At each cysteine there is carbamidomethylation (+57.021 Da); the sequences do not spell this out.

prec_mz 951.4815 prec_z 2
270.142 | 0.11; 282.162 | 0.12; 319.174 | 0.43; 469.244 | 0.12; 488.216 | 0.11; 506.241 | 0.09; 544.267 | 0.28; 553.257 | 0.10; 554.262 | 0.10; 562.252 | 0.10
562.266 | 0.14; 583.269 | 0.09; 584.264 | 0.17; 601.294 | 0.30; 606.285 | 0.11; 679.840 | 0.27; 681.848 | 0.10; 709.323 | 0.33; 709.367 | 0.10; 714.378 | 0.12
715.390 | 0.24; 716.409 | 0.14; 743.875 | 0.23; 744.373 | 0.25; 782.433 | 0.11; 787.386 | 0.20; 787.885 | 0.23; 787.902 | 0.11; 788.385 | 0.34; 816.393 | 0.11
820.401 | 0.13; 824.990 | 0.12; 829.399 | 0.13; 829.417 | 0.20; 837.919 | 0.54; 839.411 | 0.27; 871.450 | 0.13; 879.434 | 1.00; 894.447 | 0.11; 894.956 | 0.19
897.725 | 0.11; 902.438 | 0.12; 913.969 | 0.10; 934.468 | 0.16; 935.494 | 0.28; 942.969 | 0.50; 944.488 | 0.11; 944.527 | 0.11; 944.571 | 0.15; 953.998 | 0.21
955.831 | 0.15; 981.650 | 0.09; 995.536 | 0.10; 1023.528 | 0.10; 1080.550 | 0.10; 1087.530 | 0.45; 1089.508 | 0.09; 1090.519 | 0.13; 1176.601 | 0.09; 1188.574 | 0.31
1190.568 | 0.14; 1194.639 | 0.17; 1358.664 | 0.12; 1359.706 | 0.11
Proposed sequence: NLTSQGITHAGIFGADGSR
Probability correct: 99%
Mods: none
Chemical formula: C80H128N26O28
Precursor error: +4.9 ppm
Bonds covered: 13 of 18
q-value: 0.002
Observed mass: 1900.948 Da
Termini: one end was not made by the enzyme
Explained peaks:
270.142 | 0.11 n/a; 282.162 | 0.12 n/a; 319.174 | 0.43 y3+; 469.244 | 0.12 n/a; 488.216 | 0.11 y5-NH3+; 506.241 | 0.09 n/a; 544.267 | 0.28 b5+; 553.257 | 0.10 n/a; 554.262 | 0.10 n/a; 562.252 | 0.10 y6+
562.266 | 0.14 n/a; 583.269 | 0.09 n/a; 584.264 | 0.17 b6-NH3+; 601.294 | 0.30 b6+; 606.285 | 0.11 n/a; 679.840 | 0.27 y14++; 681.848 | 0.10 n/a; 709.323 | 0.33 y7+; 709.367 | 0.10 n/a; 714.378 | 0.12 b7+
715.390 | 0.24 n/a; 716.409 | 0.14 n/a; 743.875 | 0.23 y15++; 744.373 | 0.25 y15++ isotope; 782.433 | 0.11 n/a; 787.386 | 0.20 y16++; 787.885 | 0.23 y16++ isotope; 787.902 | 0.11 n/a; 788.385 | 0.34 y16++ 2nd isotope; 816.393 | 0.11 n/a
820.401 | 0.13 n/a; 824.990 | 0.12 n/a; 829.399 | 0.13 y17-NH3++; 829.417 | 0.20 n/a; 837.919 | 0.54 y17++; 839.411 | 0.27 n/a; 871.450 | 0.13 n/a; 879.434 | 1.00 y9+; 894.447 | 0.11 y18++; 894.956 | 0.19 y18++ isotope
897.725 | 0.11 n/a; 902.438 | 0.12 n/a; 913.969 | 0.10 n/a; 934.468 | 0.16 b9-H2O+; 935.494 | 0.28 n/a; 942.969 | 0.50 precursor-NH3++; 944.488 | 0.11 n/a; 944.527 | 0.11 n/a; 944.571 | 0.15 n/a; 953.998 | 0.21 n/a
955.831 | 0.15 n/a; 981.650 | 0.09 n/a; 995.536 | 0.10 n/a; 1023.528 | 0.10 b10+; 1080.550 | 0.10 b11+; 1087.530 | 0.45 y11+; 1089.508 | 0.09 n/a; 1090.519 | 0.13 n/a; 1176.601 | 0.09 b12-NH3+; 1188.574 | 0.31 y12+
1190.568 | 0.14 n/a; 1194.639 | 0.17 n/a; 1358.664 | 0.12 y14+; 1359.706 | 0.11 n/a

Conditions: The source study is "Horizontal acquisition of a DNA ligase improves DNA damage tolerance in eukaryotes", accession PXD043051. The sample analysed here came from Adineta vaga. Recorded for this sample: material: whole animal soluble protein extract. The enzyme used for digestion was trypsin. What were the spectra measured on? timsTOF Pro.